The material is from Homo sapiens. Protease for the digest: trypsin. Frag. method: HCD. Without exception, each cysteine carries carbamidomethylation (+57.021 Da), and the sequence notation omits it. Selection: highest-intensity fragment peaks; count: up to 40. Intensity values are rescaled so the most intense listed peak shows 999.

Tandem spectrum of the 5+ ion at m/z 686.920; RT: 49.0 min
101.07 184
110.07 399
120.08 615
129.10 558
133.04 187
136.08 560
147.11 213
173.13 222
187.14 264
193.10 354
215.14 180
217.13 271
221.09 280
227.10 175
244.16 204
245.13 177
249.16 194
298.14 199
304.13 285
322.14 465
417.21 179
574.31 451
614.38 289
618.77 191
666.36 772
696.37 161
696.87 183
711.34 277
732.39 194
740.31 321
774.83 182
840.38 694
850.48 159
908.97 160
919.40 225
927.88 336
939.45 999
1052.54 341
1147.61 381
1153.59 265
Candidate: ASHPEPHYPGYQDSCQIAPFPEAALPTSHPK isolated at M+1
Estimated probability: 0.60
Lower-ranked matches: ASHPEPHYPGYQDSCQ[Deamidated]IAPFPEAALPTSHPK (prob. 0.25)
Deamidation and a 13C precursor both add about 1 Da.
Protein match: Deformed epidermal autoregulatory factor 1 homolog (DEAF1, O75398)
Organism: Homo sapiens
Neutral mass: 3429.564 Da (M+1 peak)
Peaks accounted for (top candidate):
147.11: y1
244.16: y2
666.36: y6
850.48: y8
1147.61: y11
574.31: y11 2+
696.37: y13 2+
919.40: b8
618.77: b11 2+
740.31: b13 2+
927.88: b16 2+
129.10: y1-H2O
774.83: b14-H2O 2+
193.10: int. GY-CO
217.13: int. PF-CO
221.09: int. GY
227.10: int. PE
245.13: int. PF
298.14: int. PEA
101.07: imm(Q)
110.07: imm(H)
120.08: imm(F)
133.04: imm(C(cam))
136.08: imm(Y)
696.87: y13 2+ M+1